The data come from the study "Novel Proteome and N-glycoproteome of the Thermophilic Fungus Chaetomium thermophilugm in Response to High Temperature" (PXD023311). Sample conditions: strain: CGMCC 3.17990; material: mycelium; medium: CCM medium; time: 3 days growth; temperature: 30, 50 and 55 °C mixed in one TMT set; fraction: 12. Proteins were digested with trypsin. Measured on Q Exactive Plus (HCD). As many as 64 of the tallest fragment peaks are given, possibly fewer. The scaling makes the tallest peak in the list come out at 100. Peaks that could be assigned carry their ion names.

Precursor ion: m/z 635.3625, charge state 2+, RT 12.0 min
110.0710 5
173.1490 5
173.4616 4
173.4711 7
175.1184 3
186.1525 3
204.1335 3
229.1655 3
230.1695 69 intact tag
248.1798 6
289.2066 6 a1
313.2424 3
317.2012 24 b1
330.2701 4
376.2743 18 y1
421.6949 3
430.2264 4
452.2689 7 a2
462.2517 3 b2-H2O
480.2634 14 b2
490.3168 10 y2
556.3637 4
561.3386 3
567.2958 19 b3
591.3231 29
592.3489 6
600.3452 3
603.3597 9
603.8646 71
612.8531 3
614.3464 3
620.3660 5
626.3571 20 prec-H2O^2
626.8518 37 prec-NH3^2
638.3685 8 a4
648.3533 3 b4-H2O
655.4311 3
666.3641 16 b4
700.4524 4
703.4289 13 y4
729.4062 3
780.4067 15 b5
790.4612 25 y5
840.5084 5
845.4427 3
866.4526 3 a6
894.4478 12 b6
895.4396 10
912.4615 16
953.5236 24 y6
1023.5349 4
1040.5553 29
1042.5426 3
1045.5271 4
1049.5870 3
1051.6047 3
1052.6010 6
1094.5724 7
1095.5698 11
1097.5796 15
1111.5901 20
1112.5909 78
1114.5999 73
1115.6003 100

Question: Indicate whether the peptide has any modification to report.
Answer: Yep: a TMT 6/10/11-plex tag on the N-terminus and a TMT 6/10/11-plex tag on K7.

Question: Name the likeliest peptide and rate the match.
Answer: (tmt)-SYSVNNK(tmt)
P(correct): 99%

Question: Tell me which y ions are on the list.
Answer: y1, y2, y4, y5 and y6.

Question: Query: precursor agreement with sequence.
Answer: Computed m/z 635.3638, giving -2.0 ppm error.